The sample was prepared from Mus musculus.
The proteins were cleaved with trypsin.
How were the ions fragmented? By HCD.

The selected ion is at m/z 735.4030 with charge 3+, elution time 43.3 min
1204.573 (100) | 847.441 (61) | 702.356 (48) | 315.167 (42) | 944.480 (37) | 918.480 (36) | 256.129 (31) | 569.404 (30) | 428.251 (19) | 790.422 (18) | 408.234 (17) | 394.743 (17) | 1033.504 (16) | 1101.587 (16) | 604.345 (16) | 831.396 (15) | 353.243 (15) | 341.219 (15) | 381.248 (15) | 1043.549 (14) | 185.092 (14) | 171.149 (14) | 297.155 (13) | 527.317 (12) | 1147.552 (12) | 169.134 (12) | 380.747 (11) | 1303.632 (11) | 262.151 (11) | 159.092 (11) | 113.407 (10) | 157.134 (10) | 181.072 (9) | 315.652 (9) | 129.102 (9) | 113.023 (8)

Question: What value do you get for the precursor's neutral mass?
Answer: 2203.187 Da. Working: subtract the proton mass 1.00728 from the m/z, then multiply by 3.

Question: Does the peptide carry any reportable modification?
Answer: Yes, it is modified: carbamylation on the N-terminus.

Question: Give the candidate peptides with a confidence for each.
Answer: [Carbamyl]-HKVPVIALVGNDAGWTQISR
Chance of being right: 0.85
Lower-ranked matches: anything else (confidence 0.15)

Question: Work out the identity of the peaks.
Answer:
159.09,immonium W
181.07,b1
262.15,y2
341.22,int ALVG
381.25,int PVIA
394.74,b7^2+
408.23,b3
790.42,y6
847.44,y7
918.48,y8
1033.50,y9
1147.55,y10
1204.57,y11
1303.63,y12

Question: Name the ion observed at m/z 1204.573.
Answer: The ion y11 accounts for m/z 1204.573: the last 11 residues (GNDAGWTQISR), charge 1+.

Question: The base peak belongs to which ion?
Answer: The peak at m/z 1204.573 is assigned to y11, which represents the last 11 residues (GNDAGWTQISR), charge 1+.

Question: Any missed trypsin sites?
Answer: 1 altogether: after K2.

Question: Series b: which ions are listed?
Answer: b1, b3 and b7.